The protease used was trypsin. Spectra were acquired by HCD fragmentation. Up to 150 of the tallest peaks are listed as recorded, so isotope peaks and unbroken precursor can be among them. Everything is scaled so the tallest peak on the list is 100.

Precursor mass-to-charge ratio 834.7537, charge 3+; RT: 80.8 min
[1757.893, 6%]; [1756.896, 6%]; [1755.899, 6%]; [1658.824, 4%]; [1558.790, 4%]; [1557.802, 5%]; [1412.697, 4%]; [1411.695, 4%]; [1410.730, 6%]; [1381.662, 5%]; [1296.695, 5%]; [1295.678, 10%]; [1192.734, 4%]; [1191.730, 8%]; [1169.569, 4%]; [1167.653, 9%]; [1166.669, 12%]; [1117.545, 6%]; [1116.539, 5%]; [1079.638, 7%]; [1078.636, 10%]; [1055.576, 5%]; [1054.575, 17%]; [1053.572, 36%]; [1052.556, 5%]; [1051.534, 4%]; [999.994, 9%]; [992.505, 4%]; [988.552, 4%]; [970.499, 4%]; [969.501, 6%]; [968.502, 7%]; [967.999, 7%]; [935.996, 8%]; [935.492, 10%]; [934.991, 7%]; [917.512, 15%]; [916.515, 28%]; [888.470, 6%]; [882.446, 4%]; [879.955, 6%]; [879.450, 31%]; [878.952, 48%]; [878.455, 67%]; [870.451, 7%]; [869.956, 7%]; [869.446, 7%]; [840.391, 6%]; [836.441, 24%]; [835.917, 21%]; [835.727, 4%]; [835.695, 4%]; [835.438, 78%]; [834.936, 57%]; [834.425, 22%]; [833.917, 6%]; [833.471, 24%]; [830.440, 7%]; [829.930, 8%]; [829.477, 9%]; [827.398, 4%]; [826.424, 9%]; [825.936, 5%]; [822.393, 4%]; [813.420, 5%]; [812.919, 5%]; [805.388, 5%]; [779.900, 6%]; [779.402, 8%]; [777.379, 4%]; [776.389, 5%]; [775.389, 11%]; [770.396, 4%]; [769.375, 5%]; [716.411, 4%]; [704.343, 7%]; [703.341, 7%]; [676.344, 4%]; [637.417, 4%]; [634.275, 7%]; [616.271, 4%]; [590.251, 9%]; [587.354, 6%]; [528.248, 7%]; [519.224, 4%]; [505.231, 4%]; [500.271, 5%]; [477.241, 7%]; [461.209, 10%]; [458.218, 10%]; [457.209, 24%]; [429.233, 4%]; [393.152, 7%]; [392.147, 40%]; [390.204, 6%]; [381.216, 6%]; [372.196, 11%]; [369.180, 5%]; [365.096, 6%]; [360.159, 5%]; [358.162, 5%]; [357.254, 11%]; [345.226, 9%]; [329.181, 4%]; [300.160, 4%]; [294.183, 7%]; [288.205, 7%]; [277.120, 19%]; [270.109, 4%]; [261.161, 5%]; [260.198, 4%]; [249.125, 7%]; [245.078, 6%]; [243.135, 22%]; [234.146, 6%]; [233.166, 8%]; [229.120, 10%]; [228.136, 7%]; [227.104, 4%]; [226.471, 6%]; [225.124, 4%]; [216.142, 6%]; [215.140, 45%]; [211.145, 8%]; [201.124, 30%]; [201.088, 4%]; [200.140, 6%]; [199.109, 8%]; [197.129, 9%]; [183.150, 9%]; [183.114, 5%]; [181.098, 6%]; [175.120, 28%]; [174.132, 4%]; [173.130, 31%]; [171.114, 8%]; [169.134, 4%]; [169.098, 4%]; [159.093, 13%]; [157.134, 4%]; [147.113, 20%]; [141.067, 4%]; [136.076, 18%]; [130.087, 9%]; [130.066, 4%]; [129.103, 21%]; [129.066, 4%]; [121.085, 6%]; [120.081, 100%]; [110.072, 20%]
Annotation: 120.081: Imm-F | 878.455: y15 2+ | 878.952: y15 2+ iso1 | 215.140: a2 | 392.147: internal FED | 1053.572: y9 | 879.450: y15 2+ iso2 | 173.130: internal SL-CO | 201.124: internal SL | 175.120: y1 | 916.515: y8 | 243.135: b2 | 110.072: Imm-H | 277.120: internal FE | 1054.575: y9 iso1 | 917.512: y8 iso1 | 1166.669: y10 | 372.196: b3-H2O | 935.492: y16 2+ iso1 | 229.120: internal DI | 461.209: internal PTFD | 590.251: internal PTFDE | 183.150: internal IP-CO | 345.226: y3 | 829.477: y7 | 211.145: internal IP | 829.930: y14 2+ | 199.109: internal PT | 171.114: internal GL | 935.996: y16 2+ iso2 | 779.402: y13 2+ | 233.166: internal LF-CO | 288.205: y2 | 934.991: y16 2+ | 294.183: y5 2+ | 869.446: y15-H2O 2+ | 249.125: internal TF | 634.275: b5 | 393.152: internal FED iso1 | 121.085: Imm-F iso1 | 1755.899: y15 | 181.098: internal PT-H2O | 390.204: b3 | 587.354: y5 | 216.142: a2 iso1 | 879.955: y15 2+ iso3 | 1757.893: y15 iso2 | 245.078: internal ED | 1756.896: y15 iso1 | 1410.730: y12 | 779.900: y13 2+ iso1 | 183.114: internal SL-H2O | 358.162: internal EDI | 1055.576: y9 iso2 | 261.161: internal LF | 1557.802: y13 | 225.124: b2-H2O | 174.132: internal SL-CO iso1 | 505.231: internal LFED | 992.505: y17 2+ | 770.396: y13-H2O 2+ | 616.271: b5-H2O
Candidate sequences:
1. ELFEDIPTFDELHSLELEGLR (confident, 99%)
Modified residues: none
Elemental formula: C113H172N26O38
Theoretical neutral mass: 2501.2326 Da
Precursor neutral mass: 2501.239 Da
Order taken from the database: E1-L2, D10-E11, L15-E16, L17-E18